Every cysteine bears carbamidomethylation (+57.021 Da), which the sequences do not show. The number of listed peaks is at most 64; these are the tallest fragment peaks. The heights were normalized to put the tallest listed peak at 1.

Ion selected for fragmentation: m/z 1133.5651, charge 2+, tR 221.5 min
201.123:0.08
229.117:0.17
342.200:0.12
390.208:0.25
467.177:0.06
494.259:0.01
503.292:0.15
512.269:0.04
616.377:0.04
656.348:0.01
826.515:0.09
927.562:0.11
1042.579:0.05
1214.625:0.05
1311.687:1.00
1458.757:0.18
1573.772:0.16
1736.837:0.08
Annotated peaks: 201.12 a2+; 229.12 b2+; 342.20 b3+; 390.21 y4+; 467.18 int. STYD; 503.29 y5+; 512.27 b5-H2O+; 616.38 y6+; 656.35 y13++; 826.52 y8+; 927.56 y9+; 1042.58 y10+; 1214.63 y12+; 1311.69 y13+; 1458.76 y14+; 1573.77 y15+; 1736.84 y16+
Best match: DLLSTYDFPGDDTPIIIGSAR (99%)
Modified residues: none
Elemental formula: C101H156N24O35
Precursor mass error: -0.4 ppm
Explained intensity: 100%
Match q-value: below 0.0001
Precursor neutral mass: 2265.116 Da
Order taken from the database: D1-L2, S4-T5, G10-D11, P14-I15, G18-R21

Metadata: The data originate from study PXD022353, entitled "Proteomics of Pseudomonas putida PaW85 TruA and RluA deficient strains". The sample was obtained from Pseudomonas putida KT2440. Sample details: strain: PaW85 (KT2440 isogenic); material: whole cells; genotype: rluA deletion; medium: M9 glucose + casamino acids; time: mid-log phase. Protease used: trypsin. Instrument | LTQ Orbitrap XL.